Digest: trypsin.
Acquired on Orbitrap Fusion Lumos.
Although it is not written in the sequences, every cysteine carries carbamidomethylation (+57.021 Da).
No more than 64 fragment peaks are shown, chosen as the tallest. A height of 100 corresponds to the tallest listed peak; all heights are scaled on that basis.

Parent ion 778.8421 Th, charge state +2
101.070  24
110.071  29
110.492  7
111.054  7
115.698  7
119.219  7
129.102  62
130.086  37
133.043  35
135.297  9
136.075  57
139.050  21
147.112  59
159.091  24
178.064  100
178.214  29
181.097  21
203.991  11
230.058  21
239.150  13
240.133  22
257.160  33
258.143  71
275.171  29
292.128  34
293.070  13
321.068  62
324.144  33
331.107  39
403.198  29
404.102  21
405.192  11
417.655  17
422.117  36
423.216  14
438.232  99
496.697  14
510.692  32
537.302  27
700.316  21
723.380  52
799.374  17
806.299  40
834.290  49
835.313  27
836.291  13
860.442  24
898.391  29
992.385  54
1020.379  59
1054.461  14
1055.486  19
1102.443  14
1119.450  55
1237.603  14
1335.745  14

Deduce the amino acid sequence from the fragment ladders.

The precursor sits at m/z 778.8421 with charge 2+, so the neutral mass is 1555.670 Da.

With water plus a proton (19.018) as the starting point, the y ladder from the C-terminus reads:
y1 147.112: +128.094 = K
y2 275.171: +128.059 = Q
y3 438.232: +163.061 = Y
y4 537.302: +99.070 = V
y5 723.380: +186.078 = W
y6 860.442: +137.062 = H
Interval from the last y ion to the full peptide (MH+): 696.23 = a gap of unknown composition

b series read N-terminus first; origin at a proton (1.007):
b2 321.068: +320.061 = tentatively C(+57.02) + C(+57.02)
b3 422.117: +101.049 = T
b? 834.290: +412.173 = a gap of unknown composition
b? 1020.379: +186.089 = W
b? 1119.450: +99.071 = V
Last b -> MH+ - H2O (whole peptide): 419.22 = a gap of unknown composition

Given the precursor mass, the b ion at 422.117 and the y ion at 860.442 break bonds that are 275.13 apart: maybe F + Q, or K + M(+15.99); order not shown

Putting the steps together: [320.061]T[275.13]HWVYQK. This is not a full sequence.

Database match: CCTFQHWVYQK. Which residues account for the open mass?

- C[Carbamidomethyl]C[Carbamidomethyl]: calculated 320.061, observed 320.061
- FQ: calculated 275.127, observed 275.13
Peptide mass: 1555.670 Da (calculated).

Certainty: 99%
Matched peaks: y3 = 438.232; y2-NH3 = 258.143; b2 = 321.068; y1-H2O = 129.102; y1 = 147.112; b7 = 1020.379; Y immonium = 136.075; b8 = 1119.450; a7 = 992.385; y5 = 723.380; b6 = 834.290; y1-NH3 = 130.086; b3 = 422.117; a1 = 133.043; int YQ = 292.128; int HW = 324.144; y2-H2O = 257.160; b7²⁺ = 510.692; y2 = 275.171; H immonium = 110.071; y4 = 537.302; Q immonium = 101.070; W immonium = 159.091; y6 = 860.442; b3-H2O = 404.102; b6²⁺ = 417.655; int HWV = 423.216; a2 = 293.070